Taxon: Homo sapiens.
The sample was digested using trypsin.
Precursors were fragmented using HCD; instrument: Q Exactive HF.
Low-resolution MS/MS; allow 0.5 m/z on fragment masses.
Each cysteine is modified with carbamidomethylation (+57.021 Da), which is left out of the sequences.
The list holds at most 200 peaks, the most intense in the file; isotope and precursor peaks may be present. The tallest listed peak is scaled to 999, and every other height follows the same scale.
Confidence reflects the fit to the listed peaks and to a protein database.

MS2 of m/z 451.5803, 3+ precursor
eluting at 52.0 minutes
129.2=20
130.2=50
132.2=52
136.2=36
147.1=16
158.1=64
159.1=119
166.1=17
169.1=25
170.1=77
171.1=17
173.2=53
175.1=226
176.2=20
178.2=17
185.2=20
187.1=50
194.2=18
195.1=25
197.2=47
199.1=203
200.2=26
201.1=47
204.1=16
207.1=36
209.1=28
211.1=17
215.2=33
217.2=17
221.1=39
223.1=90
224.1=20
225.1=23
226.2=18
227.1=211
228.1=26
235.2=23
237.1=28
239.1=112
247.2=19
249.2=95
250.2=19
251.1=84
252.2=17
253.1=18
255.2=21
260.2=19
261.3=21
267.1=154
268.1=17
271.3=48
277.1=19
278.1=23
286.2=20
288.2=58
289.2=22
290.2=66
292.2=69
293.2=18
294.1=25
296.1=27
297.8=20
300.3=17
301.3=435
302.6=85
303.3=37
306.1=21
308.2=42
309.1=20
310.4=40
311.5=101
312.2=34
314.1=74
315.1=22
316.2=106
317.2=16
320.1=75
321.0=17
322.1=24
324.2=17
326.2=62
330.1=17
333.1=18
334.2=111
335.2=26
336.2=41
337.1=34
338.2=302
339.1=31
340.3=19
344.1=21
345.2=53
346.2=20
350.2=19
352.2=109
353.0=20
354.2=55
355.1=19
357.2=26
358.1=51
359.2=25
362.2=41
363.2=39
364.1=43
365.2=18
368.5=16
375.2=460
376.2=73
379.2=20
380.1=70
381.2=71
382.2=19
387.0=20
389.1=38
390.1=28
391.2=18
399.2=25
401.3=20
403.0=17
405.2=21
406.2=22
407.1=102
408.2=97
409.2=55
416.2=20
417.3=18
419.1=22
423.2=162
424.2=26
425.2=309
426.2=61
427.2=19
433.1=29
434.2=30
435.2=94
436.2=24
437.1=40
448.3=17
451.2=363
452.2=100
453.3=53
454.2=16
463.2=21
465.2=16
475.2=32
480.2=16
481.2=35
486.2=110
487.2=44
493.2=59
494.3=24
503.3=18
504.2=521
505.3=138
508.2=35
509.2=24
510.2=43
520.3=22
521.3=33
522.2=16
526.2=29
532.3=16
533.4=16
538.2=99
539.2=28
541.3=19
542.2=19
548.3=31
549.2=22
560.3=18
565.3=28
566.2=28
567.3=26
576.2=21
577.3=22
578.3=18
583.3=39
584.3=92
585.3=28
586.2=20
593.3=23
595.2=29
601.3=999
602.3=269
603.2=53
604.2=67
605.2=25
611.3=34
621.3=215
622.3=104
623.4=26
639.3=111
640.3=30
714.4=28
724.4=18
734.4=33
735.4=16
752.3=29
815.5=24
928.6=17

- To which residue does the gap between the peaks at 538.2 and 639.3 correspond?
  Peak-to-peak difference 101.1; matches threonine (T), residue mass 101.0.

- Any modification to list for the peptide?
  No modifications to list.

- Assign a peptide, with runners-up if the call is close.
  WTHITIPESLR (prob. 99%)

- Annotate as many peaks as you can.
  immonium W 159.1
y1 175.1
y5^2+ 301.3
y3 375.2
y3 isotope 376.2
b3-H2O 407.1
b3 or b7^2+ 425.2
y4-H2O 486.2
y4 504.2
y4 isotope 505.3
b4 538.2
b4 isotope 539.2
y10^2+ or y5-NH3 584.3
y5 601.3
y5 isotope 602.3
b5-H2O 621.3
b5-H2O isotope 622.3
b5 639.3
b5 isotope 640.3
y6 714.4
y7 815.5